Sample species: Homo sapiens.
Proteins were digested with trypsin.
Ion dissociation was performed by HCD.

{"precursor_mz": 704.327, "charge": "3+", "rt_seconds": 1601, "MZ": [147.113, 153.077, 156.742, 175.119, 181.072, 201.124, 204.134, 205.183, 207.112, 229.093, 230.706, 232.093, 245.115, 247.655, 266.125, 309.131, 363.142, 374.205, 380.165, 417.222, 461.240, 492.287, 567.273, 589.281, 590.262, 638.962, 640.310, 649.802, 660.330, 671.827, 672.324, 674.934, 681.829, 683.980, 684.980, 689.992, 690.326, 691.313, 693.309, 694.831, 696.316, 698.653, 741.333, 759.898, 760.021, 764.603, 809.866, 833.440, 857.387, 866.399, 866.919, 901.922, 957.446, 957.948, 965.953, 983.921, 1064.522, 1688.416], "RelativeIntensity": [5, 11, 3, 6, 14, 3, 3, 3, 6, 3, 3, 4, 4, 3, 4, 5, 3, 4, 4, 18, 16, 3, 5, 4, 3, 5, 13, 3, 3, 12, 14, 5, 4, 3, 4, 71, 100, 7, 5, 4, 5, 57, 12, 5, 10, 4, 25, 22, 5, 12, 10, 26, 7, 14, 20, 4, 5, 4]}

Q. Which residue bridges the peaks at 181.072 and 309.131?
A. The separation is 128.059, consistent with glutamine (Q) at residue mass 128.059.

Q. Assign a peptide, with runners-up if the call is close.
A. [+43.0058]-HQAIHTGSRPFSC[+57.0215]PQC[+57.0215]GK
Certainty: 99%
Other contenders: nothing close

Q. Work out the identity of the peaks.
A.
m/z 147.11: y1
m/z 204.13: y2
m/z 589.28: y5
m/z 741.33: y13^2+
m/z 809.87: y14^2+
m/z 866.40: y15^2+
m/z 901.92: y16^2+
m/z 965.95: y17^2+
m/z 181.07: b1
m/z 309.13: b2
m/z 380.17: b3
m/z 681.83: b12^2+
m/z 957.45: y17-NH3^2+
m/z 363.14: b3-NH3
m/z 153.08: a1
m/z 698.65: precursor-NH3^3+
m/z 957.95: y17-NH3^2+ isotope

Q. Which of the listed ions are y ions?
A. y1, y2, y5, y13, y14, y15, y16 and y17.

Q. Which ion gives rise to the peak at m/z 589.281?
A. That's y5 at m/z 589.281, in other words the last 5 residues (PQCGK), charge 1+.

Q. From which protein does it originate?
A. Zinc finger protein 467 (ZNF467, Q7Z7K2), residues 533 to 550.

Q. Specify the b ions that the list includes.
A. b1, b2, b3 and b12.